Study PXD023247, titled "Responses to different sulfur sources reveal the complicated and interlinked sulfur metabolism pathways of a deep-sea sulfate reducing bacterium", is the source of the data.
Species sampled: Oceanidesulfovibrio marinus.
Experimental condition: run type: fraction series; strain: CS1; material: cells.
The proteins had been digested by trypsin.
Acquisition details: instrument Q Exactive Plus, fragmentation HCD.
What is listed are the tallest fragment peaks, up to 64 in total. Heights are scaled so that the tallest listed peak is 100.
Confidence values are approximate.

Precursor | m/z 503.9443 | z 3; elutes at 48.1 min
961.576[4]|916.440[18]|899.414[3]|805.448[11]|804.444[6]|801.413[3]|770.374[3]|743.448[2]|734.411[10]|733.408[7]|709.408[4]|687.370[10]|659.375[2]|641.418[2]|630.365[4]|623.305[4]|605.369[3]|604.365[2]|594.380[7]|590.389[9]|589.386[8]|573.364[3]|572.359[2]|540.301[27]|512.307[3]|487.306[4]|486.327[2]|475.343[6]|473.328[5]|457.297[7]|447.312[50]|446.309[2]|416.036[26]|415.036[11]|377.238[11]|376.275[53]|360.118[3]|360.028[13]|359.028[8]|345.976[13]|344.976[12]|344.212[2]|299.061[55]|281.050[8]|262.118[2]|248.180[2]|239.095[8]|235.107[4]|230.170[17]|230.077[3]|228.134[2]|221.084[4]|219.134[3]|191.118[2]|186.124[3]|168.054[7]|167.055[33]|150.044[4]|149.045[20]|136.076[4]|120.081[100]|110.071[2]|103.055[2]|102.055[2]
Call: [TMT6plex]-FYFNDFAK[TMT6plex], probability 0.99
Modifications: a TMT 6/10/11-plex tag on the N-terminus and a TMT 6/10/11-plex tag on K8; Mass error: +2.7 ppm; Backbone bonds with an ion: 7 of 7; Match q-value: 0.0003; Organism: Oceanidesulfovibrio marinus; Order taken from the database: none
Matched peaks:
imm F 120.081
imm Y 136.076
internal ND 230.077
cleaved tag 230.170
internal FN 262.118
y1 376.275
b1 377.238
y2 447.312
a2 512.307
b2 540.301
y3 594.380
a3 659.375
b3 687.370
y4 709.408
b4 801.413
b5-NH3 899.414
b5 916.440
Probably co-isolated: [TMT6plex]-NIFEAINVK[TMT6plex] (3+), giving b2 457.297, y2 475.343, y3 589.386, b3 604.365, b4 733.408, b5 804.444